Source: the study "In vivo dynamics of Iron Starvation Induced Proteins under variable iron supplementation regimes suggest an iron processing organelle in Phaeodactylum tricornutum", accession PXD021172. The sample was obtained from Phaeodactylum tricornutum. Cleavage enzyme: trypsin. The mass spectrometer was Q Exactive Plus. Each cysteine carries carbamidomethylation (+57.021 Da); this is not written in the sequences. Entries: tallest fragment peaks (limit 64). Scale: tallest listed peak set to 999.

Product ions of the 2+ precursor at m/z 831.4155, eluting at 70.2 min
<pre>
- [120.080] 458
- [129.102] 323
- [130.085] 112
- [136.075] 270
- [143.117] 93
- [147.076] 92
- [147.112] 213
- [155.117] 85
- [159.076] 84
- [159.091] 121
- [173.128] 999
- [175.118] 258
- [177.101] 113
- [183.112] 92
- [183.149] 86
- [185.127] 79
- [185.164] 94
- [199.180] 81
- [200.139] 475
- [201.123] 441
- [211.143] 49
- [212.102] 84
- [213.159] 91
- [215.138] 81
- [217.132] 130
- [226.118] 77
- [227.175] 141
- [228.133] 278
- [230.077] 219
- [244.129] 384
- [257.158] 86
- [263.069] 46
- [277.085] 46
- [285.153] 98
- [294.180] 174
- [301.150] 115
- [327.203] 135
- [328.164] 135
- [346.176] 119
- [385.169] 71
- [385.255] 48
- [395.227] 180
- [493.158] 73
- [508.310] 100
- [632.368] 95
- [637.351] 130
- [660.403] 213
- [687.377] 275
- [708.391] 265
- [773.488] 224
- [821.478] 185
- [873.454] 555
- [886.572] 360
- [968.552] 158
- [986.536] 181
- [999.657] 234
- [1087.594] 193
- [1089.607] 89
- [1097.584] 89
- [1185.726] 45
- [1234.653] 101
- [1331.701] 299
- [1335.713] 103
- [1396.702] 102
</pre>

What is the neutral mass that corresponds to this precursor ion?
1660.816 Da, which is the difference m/z − 1.00728 multiplied by 2.

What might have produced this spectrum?
DNTPFTIWGSGTPLR
Assignment confidence: 98%

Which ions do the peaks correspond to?
120.080 is immonium F | 159.091 is immonium W | 175.118 is y1 | 230.077 is b2 | 328.164 is int. TPF-H2O | 346.176 is int. TPF | 385.255 is y3 | 687.377 is y7 | 873.454 is y8 | 986.536 is y9 | 1087.594 is y10 | 1234.653 is y11 | 1331.701 is y12
Probably co-isolated: TVTDM(ox)EFLAELTFK, charge 2, m/z 830.91; its peaks: 147.112 is y1 | 201.123 is b2 | 294.180 is y2 | 395.227 is y3 | 508.310 is y4 | 637.351 is y5 | 708.391 is y6 | 821.478 is y7 | 1097.584 is y9